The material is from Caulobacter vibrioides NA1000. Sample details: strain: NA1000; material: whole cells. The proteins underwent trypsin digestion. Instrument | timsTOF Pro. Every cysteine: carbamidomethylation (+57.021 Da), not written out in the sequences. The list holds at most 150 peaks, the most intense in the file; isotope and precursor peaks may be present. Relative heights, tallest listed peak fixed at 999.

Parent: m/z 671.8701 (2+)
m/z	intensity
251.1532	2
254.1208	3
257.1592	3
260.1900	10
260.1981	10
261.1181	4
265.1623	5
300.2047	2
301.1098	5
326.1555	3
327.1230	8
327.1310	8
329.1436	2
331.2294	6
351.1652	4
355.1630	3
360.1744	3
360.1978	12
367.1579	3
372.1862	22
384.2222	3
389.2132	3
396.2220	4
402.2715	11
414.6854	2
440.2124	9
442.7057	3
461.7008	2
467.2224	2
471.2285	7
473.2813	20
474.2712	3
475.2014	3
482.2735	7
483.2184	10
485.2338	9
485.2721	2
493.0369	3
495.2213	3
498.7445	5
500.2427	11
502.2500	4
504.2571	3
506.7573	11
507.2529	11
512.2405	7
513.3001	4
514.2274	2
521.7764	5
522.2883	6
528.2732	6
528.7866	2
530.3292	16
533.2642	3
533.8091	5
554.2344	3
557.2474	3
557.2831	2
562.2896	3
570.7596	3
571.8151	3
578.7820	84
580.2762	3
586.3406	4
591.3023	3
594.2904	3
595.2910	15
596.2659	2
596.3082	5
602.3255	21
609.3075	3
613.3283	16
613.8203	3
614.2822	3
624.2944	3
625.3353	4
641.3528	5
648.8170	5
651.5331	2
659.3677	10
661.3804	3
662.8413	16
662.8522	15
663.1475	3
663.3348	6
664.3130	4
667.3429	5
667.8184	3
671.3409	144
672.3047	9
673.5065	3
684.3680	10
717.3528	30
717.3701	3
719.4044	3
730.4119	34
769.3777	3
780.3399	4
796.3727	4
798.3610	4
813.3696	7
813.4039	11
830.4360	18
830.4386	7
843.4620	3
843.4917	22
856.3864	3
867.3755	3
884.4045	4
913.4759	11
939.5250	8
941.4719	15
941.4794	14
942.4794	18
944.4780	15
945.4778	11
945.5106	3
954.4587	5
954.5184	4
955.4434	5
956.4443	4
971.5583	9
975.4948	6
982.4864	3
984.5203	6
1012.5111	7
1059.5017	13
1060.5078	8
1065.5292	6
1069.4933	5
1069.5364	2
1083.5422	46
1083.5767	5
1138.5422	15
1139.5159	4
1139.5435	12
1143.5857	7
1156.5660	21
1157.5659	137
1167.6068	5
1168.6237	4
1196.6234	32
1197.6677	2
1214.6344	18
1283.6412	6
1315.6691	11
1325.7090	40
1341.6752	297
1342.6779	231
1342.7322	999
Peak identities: y_2 = 260.1981, y_3 = 331.2294, y_4 = 402.2715, y_5 = 530.3292, y_6 = 659.3677, y_7 = 730.4119, y_8 = 843.4917, y_9 = 971.5583, y_11 = 1143.5857, y_12 = 1214.6344, b_3 = 257.1592, b_4 = 372.1862, b_5 = 500.2427, b_6 = 613.3283, b_7 = 684.3680, b_8 = 813.4039, b_9 = 941.4719, b_10 = 1012.5111, b_10 2+ = 506.7573, b_11 = 1083.5422, b_12 = 1196.6234, y_5-NH3 = 513.3001, y_6-H2O = 641.3528, y_9-NH3 = 954.5184, y_10-NH3 = 1069.5364, b_4-NH3 = 355.1630, b_5-NH3 = 483.2184, b_6-NH3 = 596.3082, b_7-NH3 = 667.3429, b_8-NH3 = 796.3727, b_11-H2O = 1065.5292, b_11-H2O 2+ = 533.2642, a_9 = 913.4759, a_12 = 1168.6237, prec = 1342.7322
Best hit: KAGDQIAEQAAIK
ID confidence: 90%
PTMs: none | Elemental formula: C57H99N17O20 | Calculated monoisotopic mass: 1341.7252 Da | Error: +0.3 ppm | Share of listed intensity explained: 47% | Order not shown by the fragments: none
Looks chimeric with: GKPDNLDEIGQR (2+), giving y_3 = 360.1978, y_4 = 473.2813, y_5 = 602.3255, y_6 = 717.3528, y_7 = 830.4360, y_8 = 944.4780, b_9 = 982.4864, y_9 = 1059.5017, y_10 = 1156.5660